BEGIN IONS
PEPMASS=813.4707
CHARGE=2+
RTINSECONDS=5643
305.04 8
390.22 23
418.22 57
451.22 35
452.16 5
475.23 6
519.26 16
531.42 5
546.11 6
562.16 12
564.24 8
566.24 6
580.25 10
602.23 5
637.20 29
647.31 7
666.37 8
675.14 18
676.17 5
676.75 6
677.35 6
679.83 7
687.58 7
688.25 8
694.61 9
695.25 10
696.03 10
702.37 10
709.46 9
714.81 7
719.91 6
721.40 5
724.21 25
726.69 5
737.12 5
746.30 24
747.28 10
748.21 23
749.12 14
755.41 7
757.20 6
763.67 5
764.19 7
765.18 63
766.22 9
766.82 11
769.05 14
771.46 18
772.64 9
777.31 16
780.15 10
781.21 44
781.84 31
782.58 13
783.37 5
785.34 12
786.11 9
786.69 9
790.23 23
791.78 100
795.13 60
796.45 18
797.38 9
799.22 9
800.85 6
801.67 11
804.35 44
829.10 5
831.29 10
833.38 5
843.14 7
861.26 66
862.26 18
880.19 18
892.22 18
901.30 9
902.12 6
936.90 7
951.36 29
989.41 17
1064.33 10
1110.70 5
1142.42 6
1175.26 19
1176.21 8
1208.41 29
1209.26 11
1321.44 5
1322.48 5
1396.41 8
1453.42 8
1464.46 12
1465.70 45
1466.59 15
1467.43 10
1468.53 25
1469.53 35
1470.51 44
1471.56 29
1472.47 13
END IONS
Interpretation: [+304.2071]-LGSLADQGEK[+304.2071]
Estimated confidence: almost certain
Close rivals: n/a
Molecular formula: C58[13C]14H122N14[15N]4O23; Share of listed intensity explained: 39%; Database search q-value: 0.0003; Protein: Gp11.2 (11.2, B6V2P8); Residues: 33-42; Organism: Bacillus phage; Precursor neutral mass: 1624.927 Da; Residues the ladder does not order: none
Ion assignments: 390.22 [a(1)], 418.22 [b(1)], 451.22 [y(1)], 452.16 [y(1) isotope], 475.23 [b(2)], 562.16 [b(3)], 580.25 [y(2)], 637.20 [y(3)], 647.31 [a(4)], 675.14 [b(4)], 676.17 [b(4) isotope], 746.30 [b(5)], 747.28 [b(5) isotope], 748.21 [y(4)-NH3], 749.12 [y(4)-NH3 isotope], 765.18 [y(4)], 766.22 [y(4) isotope], 804.35 [precursor-H2O^2], 833.38 [a(6)], 843.14 [b(6)-H2O], 861.26 [b(6)], 862.26 [b(6) isotope], 880.19 [y(5)], 951.36 [y(6)], 989.41 [b(7)], 1064.33 [y(7)], 1175.26 [b(9)], 1176.21 [b(9) isotope], 1208.41 [y(9)], 1209.26 [y(9) isotope]

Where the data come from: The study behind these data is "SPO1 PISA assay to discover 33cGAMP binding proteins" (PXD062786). In terms of species, the sample is from Bacillus phage SPO1. Conditions of this sample: material: phage-infected cell lysate; extract: soluble protein after heat treatment (PISA); multiplexed conditions: buffer control, 3′3′-cGAMP 200 µM, 3′3′-cGG 200 µM; heat gradient 48–58 °C. Enzyme: trypsin. The mass spectrometer used was Orbitrap Eclipse, with CID as the fragmentation method. Fragment m/z values are accurate only to about 0.5.